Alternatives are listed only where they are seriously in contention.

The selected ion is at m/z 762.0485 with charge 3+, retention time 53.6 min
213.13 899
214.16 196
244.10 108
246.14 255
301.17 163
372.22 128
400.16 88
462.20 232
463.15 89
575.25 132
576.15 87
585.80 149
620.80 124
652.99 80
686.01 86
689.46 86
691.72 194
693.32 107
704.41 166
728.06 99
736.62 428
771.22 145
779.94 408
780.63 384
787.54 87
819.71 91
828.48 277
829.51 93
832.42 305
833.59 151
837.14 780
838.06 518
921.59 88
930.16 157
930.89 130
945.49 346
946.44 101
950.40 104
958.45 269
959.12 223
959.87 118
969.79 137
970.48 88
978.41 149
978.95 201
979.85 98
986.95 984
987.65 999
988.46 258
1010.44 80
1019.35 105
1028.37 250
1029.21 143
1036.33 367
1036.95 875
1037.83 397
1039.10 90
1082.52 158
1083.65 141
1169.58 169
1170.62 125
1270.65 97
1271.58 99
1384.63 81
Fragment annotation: y2 +AR (246.14), y4 +SE (462.20), y5 +I (575.25), y6 +E (704.41), y7 +Q (832.42), y8 +L (945.49), y9 +H (1082.52), y10 +S (1169.58), y10²⁺ (585.80), y11 +T (1270.65), y12 +N (1384.63), y12²⁺ (693.32), y13²⁺ +S (736.62), y14²⁺ +S (779.94), y15²⁺ +N (837.14), y16²⁺ +W (930.16), y17²⁺ +G (958.45), y18²⁺ +G (986.95), y19²⁺ +V (1036.95), b2 +LV (213.13), y4 M+1 (463.15), y7 M+1 (833.59), y8 M+1 (946.44), y10 M+1 (1170.62)
Match: LVVGGWNSSNTSHLQEISEAR
Estimated confidence: 99%
Theoretical neutral mass: 2283.1244 Da; Precursor error: -0.3 ppm; Explained intensity: 51%; Bond coverage: 17 of 20; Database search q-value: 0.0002; Peptide ends: one end was not made by the enzyme

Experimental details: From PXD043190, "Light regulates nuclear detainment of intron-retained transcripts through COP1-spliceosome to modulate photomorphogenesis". The material is from Arabidopsis thaliana. Experimental condition: genotype: DCS6 overexpression (YFP tag); treatment: immunoprecipitation bait DCS6 (YFP tag). Peptides were generated by digestion with trypsin. Data were collected with HCD fragmentation on Orbitrap Fusion. Fragment masses are of low resolution, good to about 0.5 m/z.